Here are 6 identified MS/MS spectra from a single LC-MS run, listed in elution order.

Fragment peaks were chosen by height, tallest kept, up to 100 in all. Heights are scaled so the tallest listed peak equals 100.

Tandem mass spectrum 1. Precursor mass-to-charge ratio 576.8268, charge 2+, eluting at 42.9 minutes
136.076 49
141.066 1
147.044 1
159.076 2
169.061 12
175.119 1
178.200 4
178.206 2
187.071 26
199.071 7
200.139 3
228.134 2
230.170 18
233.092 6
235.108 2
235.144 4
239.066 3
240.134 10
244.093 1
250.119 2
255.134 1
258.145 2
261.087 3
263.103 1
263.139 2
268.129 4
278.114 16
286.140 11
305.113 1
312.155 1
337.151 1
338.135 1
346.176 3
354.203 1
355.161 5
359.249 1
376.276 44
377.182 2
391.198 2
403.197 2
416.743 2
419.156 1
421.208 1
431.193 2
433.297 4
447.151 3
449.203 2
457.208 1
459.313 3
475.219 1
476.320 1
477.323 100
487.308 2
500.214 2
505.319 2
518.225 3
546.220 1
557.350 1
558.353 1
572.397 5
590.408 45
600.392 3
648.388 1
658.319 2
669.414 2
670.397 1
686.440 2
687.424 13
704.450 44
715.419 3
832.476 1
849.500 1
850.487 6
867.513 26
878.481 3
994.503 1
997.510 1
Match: EGVYNLTK[TMT6plex] (confidence 99%)
Order taken from the database: E1-G2
Labelled peaks: 477.32 (y(2)), 136.08 (imm. Y), 590.41 (y(3)), 376.28 (y(1)), 704.45 (y(4)), 867.51 (y(5)), 187.07 (b(2)), 230.17 (cleaved tag), 278.11 (internal YN), 687.42 (y(4)-NH3), 169.06 (b(2)-H2O), 286.14 (b(3)), 850.49 (y(5)-NH3), 572.40 (y(3)-H2O), 268.13 (b(3)-H2O), 235.14 (internal VY-CO), 459.31 (y(2)-H2O), 200.14 (internal NL-CO), 250.12 (internal YN-CO), 228.13 (internal NL), 258.15 (a(3)), 686.44 (y(4)-H2O), 391.20 (internal YNL), 159.08 (a(2)), 431.19 (b(4)-H2O), 658.32 (b(6)-H2O), 377.18 (internal VYN), 449.20 (b(4)), 263.14 (internal VY), 849.50 (y(5)-H2O), 421.21 (a(4)), 359.25 (y(1)-NH3), 546.22 (b(5)-NH3)

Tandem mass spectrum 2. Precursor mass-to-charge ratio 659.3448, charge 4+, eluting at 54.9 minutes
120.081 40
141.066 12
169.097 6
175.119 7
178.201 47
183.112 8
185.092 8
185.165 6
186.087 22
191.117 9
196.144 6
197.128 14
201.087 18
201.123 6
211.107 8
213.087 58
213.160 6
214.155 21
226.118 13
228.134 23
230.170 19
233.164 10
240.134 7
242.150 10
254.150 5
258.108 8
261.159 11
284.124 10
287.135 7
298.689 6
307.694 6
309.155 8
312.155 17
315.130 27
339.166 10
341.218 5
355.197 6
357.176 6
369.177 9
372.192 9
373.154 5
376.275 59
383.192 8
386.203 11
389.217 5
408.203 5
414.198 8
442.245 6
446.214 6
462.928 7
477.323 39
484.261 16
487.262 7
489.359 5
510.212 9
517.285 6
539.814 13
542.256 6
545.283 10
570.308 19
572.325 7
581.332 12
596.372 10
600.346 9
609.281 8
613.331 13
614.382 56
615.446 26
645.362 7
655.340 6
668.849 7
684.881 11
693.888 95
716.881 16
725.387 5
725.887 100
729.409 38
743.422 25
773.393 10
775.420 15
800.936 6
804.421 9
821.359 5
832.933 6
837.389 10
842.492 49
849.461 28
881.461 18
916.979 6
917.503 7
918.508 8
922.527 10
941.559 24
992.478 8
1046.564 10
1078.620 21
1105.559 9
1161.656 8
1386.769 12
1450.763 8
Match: GGAEVQIFAPDVPQM[Oxidation]HVIDHTK[TMT6plex] (confidence 99%)
Order taken from the database: G1-A3, P13-Q14
Labelled peaks: 725.89 (y(10)++), 693.89 (y(10)-CH4SO++), 376.28 (y(1)), 213.09 (internal PD), 614.38 (y(3)), 842.49 (y(5)), 120.08 (imm. F), 477.32 (y(2)), 729.41 (y(4)), 849.46 (y(13)-CH4SO++), 315.13 (b(4)), 743.42 (y(11)-CH4SO++), 941.56 (y(6)), 228.13 (internal VQ), 186.09 (b(3)), 1078.62 (y(7)), 214.16 (internal QI-CO), 230.17 (cleaved tag), 201.09 (internal AE), 881.46 (y(13)++), 312.16 (internal PDV), 716.88 (y(10)-H2O++), 484.26 (y(10)+++), 775.42 (y(11)++), 197.13 (internal VP), 539.81 (y(7)++), 226.12 (internal PQ), 613.33 (y(8)++), 581.33 (y(8)-CH4SO++), 1386.77 (y(10)-CH4SO), 386.20 (a(5)), 261.16 (internal IF), 284.12 (internal APD), 339.17 (internal EVQ-H2O), 596.37 (y(3)-H2O), 242.15 (internal QI), 233.16 (internal IF-CO), 510.21 (internal PQM[Oxidation]H), 383.19 (internal APDV), 1161.66 (y(8)-CH4SO), 185.09 (internal PD-CO), 258.11 (internal GAE), 414.20 (b(5)), 609.28 (internal PQM[Oxidation]HV), 1450.76 (y(10)), 287.14 (a(4)), 668.85 (y(9)-NH3++), 517.29 (y(11)+++), 185.17 (internal VI-CO), 169.10 (internal AP), 307.69 (y(3)++), 916.98 (y(14)++), 800.94 (y(12)-CH4SO++), 298.69 (y(3)-H2O++), 655.34 (b(7)), 542.26 (b(6)), 213.16 (internal VI), 357.18 (internal EVQ), 832.93 (y(12)++), 373.15 (internal PQM[Oxidation]), 341.22 (internal VQI), 389.22 (internal QIF)

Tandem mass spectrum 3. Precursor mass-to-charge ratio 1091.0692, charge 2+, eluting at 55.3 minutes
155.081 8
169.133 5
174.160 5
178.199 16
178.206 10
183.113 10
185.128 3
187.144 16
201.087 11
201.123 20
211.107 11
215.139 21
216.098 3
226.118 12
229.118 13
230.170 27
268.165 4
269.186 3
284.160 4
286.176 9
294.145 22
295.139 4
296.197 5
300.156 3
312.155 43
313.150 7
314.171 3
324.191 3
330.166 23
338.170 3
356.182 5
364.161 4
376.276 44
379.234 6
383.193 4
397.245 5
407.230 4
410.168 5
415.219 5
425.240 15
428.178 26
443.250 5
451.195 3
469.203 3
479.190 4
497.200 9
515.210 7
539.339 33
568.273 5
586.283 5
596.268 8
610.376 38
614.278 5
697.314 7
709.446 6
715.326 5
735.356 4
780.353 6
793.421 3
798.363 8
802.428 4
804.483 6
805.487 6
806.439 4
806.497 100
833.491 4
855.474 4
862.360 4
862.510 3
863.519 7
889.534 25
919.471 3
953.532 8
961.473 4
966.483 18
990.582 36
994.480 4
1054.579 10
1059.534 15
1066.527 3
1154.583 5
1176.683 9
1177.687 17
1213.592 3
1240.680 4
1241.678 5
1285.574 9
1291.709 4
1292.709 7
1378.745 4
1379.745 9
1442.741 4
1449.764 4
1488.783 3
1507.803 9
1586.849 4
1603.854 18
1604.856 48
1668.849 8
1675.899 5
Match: EVTLAPGASDSVTM[Oxidation]PVAYK[TMT6plex] (confidence 99%)
Order taken from the database: E1-V2, A5-A8, S9-D10, S11-V12
Labelled peaks: 806.50 (y(5)), 376.28 (y(1)), 312.16 (b(3)-H2O), 610.38 (y(3)), 990.58 (y(7)-CH4SO), 539.34 (y(2)), 230.17 (cleaved tag), 428.18 (internal PGASD), 889.53 (y(6)-CH4SO), 330.17 (b(3)), 201.12 (a(2)), 1603.85 (y(14)-CH4SO), 425.24 (b(4)-H2O), 229.12 (b(2)), 226.12 (internal APG), 211.11 (b(2)-H2O), 1054.58 (y(7)), 286.18 (internal TLA), 1176.68 (y(9)-CH4SO), 953.53 (y(6)), 313.15 (internal PGAS), 515.21 (internal PGASDS), 1292.71 (y(10)-CH4SO isotope), 709.45 (y(4)), 443.25 (b(4)), 1241.68 (y(9) isotope), 1291.71 (y(10)-CH4SO), 268.17 (internal PVA), 1378.75 (y(11)-CH4SO), 1442.74 (y(11)), 1240.68 (y(9)), 216.10 (internal GAS)

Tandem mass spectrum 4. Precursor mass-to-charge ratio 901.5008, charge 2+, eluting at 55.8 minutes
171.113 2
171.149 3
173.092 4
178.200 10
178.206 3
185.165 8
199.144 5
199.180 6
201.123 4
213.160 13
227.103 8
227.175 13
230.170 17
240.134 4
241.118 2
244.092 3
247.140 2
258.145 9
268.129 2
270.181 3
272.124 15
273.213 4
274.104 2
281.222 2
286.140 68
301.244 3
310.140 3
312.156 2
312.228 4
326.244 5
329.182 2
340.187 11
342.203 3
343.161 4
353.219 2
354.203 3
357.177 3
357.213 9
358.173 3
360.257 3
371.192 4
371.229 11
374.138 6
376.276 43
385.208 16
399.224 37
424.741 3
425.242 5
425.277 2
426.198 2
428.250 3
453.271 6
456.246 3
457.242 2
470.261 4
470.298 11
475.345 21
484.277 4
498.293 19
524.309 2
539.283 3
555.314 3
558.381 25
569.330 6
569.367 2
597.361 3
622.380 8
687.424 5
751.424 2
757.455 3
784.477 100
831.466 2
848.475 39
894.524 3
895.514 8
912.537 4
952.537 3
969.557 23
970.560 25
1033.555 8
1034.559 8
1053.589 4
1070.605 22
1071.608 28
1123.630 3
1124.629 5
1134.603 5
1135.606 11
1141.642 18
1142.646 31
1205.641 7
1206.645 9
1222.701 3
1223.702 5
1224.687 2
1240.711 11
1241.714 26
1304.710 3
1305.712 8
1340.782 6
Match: GDILVVATGQPEM[Oxidation]VK[TMT6plex] (confidence 99%)
Order taken from the database: G1-I3, G9-Q10
Labelled peaks: 784.48 (y(5)-CH4SO), 286.14 (b(3)), 376.28 (y(1)), 848.48 (y(5)), 399.22 (b(4)), 1071.61 (y(8)-CH4SO isotope), 970.56 (y(7)-CH4SO isotope), 558.38 (y(3)-CH4SO), 969.56 (y(7)-CH4SO), 1070.61 (y(8)-CH4SO), 475.35 (y(2)), 498.29 (b(5)), 1141.64 (y(9)-CH4SO), 230.17 (cleaved tag), 470.30 (a(5)), 1240.71 (y(10)-CH4SO), 371.23 (a(4)), 1206.65 (y(9) isotope), 258.15 (a(3)), 1034.56 (b(11)-NH3), 1033.56 (y(7)), 622.38 (y(3)), 1205.64 (y(9)), 374.14 (internal PEM[Oxidation]), 687.42 (y(4)-CH4SO), 326.24 (internal ILV), 1134.60 (y(8)), 312.23 (internal LVV), 912.54 (y(6)-CH4SO), 1304.71 (y(10)), 270.18 (internal VVA), 597.36 (b(6)), 342.20 (internal DIL), 358.17 (internal ATGQ), 751.42 (y(4)), 268.13 (b(3)-H2O), 329.18 (internal VATG), 569.37 (a(6))

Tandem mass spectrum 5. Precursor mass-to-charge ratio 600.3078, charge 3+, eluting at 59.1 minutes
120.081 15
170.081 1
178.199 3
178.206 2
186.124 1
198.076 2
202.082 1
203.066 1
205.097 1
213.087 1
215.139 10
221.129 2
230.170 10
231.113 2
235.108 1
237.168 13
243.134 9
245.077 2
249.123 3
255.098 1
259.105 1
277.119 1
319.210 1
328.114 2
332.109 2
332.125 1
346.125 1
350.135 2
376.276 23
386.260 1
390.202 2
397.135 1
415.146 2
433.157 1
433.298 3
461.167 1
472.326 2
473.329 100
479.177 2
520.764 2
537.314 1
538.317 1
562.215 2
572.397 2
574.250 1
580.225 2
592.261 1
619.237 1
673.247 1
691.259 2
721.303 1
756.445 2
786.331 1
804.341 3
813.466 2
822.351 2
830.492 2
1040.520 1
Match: LEFSDETFGSNVPK[TMT6plex] (confidence 99%)
Order taken from the database: L1-E2, S4-D5, G9-N11
Labelled peaks: 473.33 (y(2)), 376.28 (y(1)), 120.08 (imm. F), 237.17 (y(2)++), 215.14 (a(2)), 230.17 (cleaved tag), 243.13 (b(2)), 804.34 (b(7)-H2O), 249.12 (internal TF), 479.18 (internal EFSD), 822.35 (b(7)), 328.11 (internal DET-H2O), 572.40 (y(3)), 350.14 (internal FSD), 221.13 (internal TF-CO), 830.49 (y(6)), 390.20 (b(3)), 813.47 (y(6)-NH3), 245.08 (internal DE), 332.11 (internal SDE), 231.11 (internal TF-H2O), 756.45 (y(5)-NH3), 205.10 (internal FG), 346.13 (internal DET), 202.08 (internal SN), 277.12 (internal EF), 433.16 (internal SDET), 721.30 (b(6)), 203.07 (internal SD), 332.13 (internal FSD-H2O), 259.11 (internal GSN), 574.25 (b(5)-H2O), 592.26 (b(5)), 235.11 (internal FS)

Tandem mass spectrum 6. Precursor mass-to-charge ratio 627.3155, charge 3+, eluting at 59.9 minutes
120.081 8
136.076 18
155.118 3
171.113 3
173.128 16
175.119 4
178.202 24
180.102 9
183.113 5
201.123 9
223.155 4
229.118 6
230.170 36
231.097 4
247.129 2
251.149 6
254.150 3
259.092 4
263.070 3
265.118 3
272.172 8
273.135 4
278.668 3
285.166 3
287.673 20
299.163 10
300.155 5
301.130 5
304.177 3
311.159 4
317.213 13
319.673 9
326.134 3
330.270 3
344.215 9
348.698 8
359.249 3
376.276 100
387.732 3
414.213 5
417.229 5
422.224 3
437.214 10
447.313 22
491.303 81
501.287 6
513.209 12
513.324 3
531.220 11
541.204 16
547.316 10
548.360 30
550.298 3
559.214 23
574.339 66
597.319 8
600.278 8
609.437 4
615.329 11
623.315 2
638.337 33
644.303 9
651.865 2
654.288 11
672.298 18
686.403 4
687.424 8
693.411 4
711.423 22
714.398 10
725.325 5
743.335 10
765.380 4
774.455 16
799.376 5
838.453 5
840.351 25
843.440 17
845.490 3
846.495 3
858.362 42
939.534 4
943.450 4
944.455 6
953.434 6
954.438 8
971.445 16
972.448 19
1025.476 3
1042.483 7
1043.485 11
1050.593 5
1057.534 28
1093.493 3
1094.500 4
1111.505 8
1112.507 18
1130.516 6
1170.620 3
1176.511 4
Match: EEYHLADLASLM[Oxidation]DK[TMT6plex] (confidence 99%)
Order taken from the database: Y3-H4, S10-L11
Labelled peaks: 376.28 (y(1)), 491.30 (y(2)), 574.34 (y(3)-CH4SO), 858.36 (b(7)), 230.17 (cleaved tag), 638.34 (y(3)), 840.35 (b(7)-H2O), 559.21 (b(4)), 287.67 (y(3)-CH4SO++), 972.45 (b(8) isotope), 136.08 (imm. Y), 672.30 (b(5)), 774.46 (y(5)-CH4SO), 541.20 (b(4)-H2O), 971.45 (b(8)), 654.29 (b(5)-H2O), 531.22 (a(4)), 743.34 (b(6)), 437.21 (internal HLAD), 644.30 (a(5)), 319.67 (y(3)++), 687.42 (y(4)-CH4SO), 1111.51 (b(10)-H2O), 1042.48 (b(9)), 953.43 (b(8)-H2O), 300.16 (internal LAD), 725.33 (b(6)-H2O), 838.45 (y(5)), 414.21 (internal YHL), 943.45 (a(8)), 231.10 (a(2)), 311.16 (y(3)-NH3++), 259.09 (b(2)), 846.50 (y(6)-CH4SO isotope), 845.49 (y(6)-CH4SO), 359.25 (y(1)-NH3)

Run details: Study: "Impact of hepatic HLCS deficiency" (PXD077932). Origin (species): Mus musculus. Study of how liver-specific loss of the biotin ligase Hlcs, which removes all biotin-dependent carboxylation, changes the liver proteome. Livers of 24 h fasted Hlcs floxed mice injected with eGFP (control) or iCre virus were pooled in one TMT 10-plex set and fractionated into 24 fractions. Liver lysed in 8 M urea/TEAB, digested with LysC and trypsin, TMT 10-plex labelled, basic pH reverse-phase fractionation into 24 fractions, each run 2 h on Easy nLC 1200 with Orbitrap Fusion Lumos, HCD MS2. The sample: run type: fraction series; material: liver; genotype: Hlcs floxed; time: 24 h fasted; tmt mix: eGFP-injected control and iCre-injected Hlcs liver knockout; fraction: 19. enzyme=trypsin. Mass spectrometer Orbitrap Fusion Lumos, fragmentation HCD.